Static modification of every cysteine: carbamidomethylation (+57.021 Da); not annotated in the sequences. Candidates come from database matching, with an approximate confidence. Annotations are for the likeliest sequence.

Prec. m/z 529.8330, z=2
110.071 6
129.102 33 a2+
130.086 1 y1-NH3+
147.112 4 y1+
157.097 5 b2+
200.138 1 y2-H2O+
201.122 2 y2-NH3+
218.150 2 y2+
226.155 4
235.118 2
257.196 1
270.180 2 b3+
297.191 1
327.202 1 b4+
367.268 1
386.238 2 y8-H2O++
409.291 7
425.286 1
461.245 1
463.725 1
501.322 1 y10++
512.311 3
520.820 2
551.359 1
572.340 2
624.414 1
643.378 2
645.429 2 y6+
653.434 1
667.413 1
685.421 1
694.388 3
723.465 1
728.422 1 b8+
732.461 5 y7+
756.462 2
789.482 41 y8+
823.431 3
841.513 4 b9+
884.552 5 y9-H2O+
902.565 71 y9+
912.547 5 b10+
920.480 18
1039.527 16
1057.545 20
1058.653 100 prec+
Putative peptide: GVLGSSKVLAK [0.99]
Chemical formula: C47H87N13O14 | Intensity explained: 74% | Cleavages seen: 8 of 10

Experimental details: Taxon: Homo sapiens. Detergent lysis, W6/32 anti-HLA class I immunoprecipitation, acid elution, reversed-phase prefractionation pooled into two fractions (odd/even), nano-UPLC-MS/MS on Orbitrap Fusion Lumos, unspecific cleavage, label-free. Proteolytic digestion was not part of the sample preparation. MS/MS acquired on Orbitrap Fusion Lumos.